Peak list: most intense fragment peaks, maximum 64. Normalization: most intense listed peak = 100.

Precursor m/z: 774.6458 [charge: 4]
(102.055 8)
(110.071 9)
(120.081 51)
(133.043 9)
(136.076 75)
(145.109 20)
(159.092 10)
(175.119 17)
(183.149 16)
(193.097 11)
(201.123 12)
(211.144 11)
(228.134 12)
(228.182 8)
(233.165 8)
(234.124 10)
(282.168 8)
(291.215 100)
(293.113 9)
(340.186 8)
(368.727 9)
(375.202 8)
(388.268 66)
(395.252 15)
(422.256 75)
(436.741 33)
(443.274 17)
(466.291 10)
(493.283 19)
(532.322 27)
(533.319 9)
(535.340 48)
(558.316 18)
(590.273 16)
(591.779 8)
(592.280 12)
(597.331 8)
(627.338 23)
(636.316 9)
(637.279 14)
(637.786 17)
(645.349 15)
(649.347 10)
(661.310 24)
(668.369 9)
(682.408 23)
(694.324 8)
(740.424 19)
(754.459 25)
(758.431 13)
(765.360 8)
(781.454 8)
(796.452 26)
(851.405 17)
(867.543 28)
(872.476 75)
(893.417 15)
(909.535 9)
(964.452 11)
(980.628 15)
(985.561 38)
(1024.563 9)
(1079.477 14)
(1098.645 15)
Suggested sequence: [+144.1021]-HLYSLNLLSTEGSGYEYDINFLMK[+144.1021], 99%
PTMs: an iTRAQ 4-plex tag on the N-terminus and an iTRAQ 4-plex tag on K24
Formula: C136[13C]6H215N31[15N]2O42S
Theoretical neutral mass: 3094.5565 Da
Precursor error: -0.8 ppm
Bonds covered: 15 of 23
Protein: Angiotensin-converting enzyme (Ace, P09470)
Position in protein: 1036-1059
Species: Mus musculus
Residues whose order the peaks leave open: S9-Y17
Ion assignments: 291.215 y1 | 422.256 y2 | 535.340 y3 | 682.408 y4 | 796.452 y5 | 909.535 y6 | 1024.563 y7 | 282.168 b1 | 395.252 b2 | 558.316 b3 | 645.349 b4 | 758.431 b5 | 872.476 b6 | 436.741 b6++ | 985.561 b7 | 493.283 b7++ | 1098.645 b8 | 627.338 b4-H2O | 740.424 b5-H2O | 201.123 internal SL | 228.134 internal LN | 293.113 internal YE | 375.202 internal INF | 102.055 E immonium | 110.071 H immonium | 120.081 F immonium | 136.076 Y immonium | 145.109 intact tag

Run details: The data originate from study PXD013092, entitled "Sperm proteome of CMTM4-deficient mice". In terms of species, the sample is from Mus musculus. Sample conditions: material: sperm; itraq mix: Cmtm4 knockout and wild type. The peptides result from digestion with trypsin. For these measurements the instrument was Q Exactive.